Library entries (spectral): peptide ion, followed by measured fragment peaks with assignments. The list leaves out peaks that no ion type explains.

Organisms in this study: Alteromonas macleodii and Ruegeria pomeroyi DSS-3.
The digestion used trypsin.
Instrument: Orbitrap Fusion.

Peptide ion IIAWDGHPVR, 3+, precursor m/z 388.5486
158.093=24 (y1-NH3+)
159.091=88 (immonium W)
175.119=100 (y1+)
199.180=55 (a2+)
227.176=9 (b2+)
254.653=5 (y4++)
340.677=5 (y6++)
354.213=10 (y3-NH3+)
371.239=65 (y3+)
425.203=26 (y7-NH3++)
433.717=14 (y7++)
469.237=18 (y8++)
508.301=10 (y4+)
565.320=54 (y5+)
680.346=70 (y6+)
866.429=11 (y7+)
ID confidence: 99%

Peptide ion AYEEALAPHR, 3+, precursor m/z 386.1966
158.092=9 (y1-NH3+)
175.119=61 (y1+)
205.119=17 (y3++)
207.112=81 (a2+)
240.637=5 (y4++)
256.166=3 (internal ALA)
295.151=8 (y2-NH3+)
296.160=7 (internal EAL-H2O)
312.119=15 (internal EEA-H2O)
312.178=15 (y2+)
314.170=3 (internal EAL)
330.129=13 (internal EEA)
391.220=3 (y3-H2O+)
392.203=13 (y3-NH3+)
409.230=100 (y3+)
422.156=4 (internal YEE)
463.241=4 (y4-NH3+)
480.268=61 (y4+)
493.191=3 (b4+)
593.351=28 (y5+)
664.388=31 (y6+)
793.431=11 (y7+)
922.472=2 (y8+)
ID confidence: 99%

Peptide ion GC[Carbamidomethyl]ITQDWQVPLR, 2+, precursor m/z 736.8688
158.092=2 (y1-NH3+)
159.092=4 (immonium W)
169.133=6 (internal VP-CO)
175.119=27 (y1+)
183.149=3 (internal PL-CO)
187.144=3 (internal IT-CO)
190.064=11 (a2+)
197.128=6 (internal VP)
211.144=3 (internal PL)
212.103=2 (internal TQ-H2O)
215.139=11 (internal IT)
218.059=86 (b2+)
228.134=2 (internal QV)
230.113=7 (internal TQ)
244.092=3 (internal QD)
246.127=7 (internal C[Carbamidomethyl]I-CO)
271.175=2 (y2-NH3+)
274.121=6 (internal C[Carbamidomethyl]I)
288.203=4 (y2+)
302.113=2 (internal DW)
315.145=3 (internal WQ)
331.144=12 (b3+)
345.140=8 (internal TQD)
367.244=4 (y3-H2O+)
368.229=13 (y3-NH3+)
385.255=100 (y3+)
414.177=5 (b4-H2O+)
430.171=6 (internal QDW)
432.190=10 (b4+)
484.324=26 (y4+)
512.275=2 (y8-H2O++)
531.215=2 (internal TQDW)
595.359=2 (y5-NH3+)
612.382=18 (y5+)
675.276=2 (b6+)
798.461=49 (y6+)
861.353=2 (b7+)
913.488=45 (y7+)
1023.540=2 (y8-H2O+)
1024.523=8 (y8-NH3+)
1041.547=34 (y8+)
1124.584=2 (y9-H2O+)
1125.573=5 (y9-NH3+)
1142.594=70 (y9+)
1255.679=18 (y10+)
ID confidence: 99%

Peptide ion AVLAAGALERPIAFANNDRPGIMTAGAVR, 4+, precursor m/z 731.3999
157.134=15 (internal LA-CO)
171.113=65 (b2+)
175.119=36 (y1+)
183.149=7 (internal PI-CO)
185.128=24 (internal LA)
191.118=11 (internal AF-CO)
200.103=37 (internal AAG)
211.144=7 (internal PI)
219.112=7 (internal AF)
228.134=5 (internal GAV)
242.149=8 (internal GAL)
256.166=12 (internal LAA)
257.162=5 (y2-NH3+)
268.165=5 (internal PGI)
271.140=7 (internal AAGA)
284.197=41 (b3+)
313.187=16 (internal LAAG)
314.171=6 (internal ALE)
355.234=15 (b4+)
564.819=29 (y11++)
574.331=7 (y6+)
705.370=7 (y7+)
709.711=9 (y20+++)
710.046=13 (y20+++ M+1)
736.383=6 (y14++)
752.729=7 (y21+++)
771.893=5 (y15++)
790.424=22 (y22+++)
814.098=14 (y23+++)
833.109=78 (y24+++)
845.429=5 (y16++)
856.786=100 (y25+++)
880.466=91 (y26+++)
918.163=77 (y27+++)
972.527=24 (y10+)
986.014=21 (y19++)
ID confidence: 99%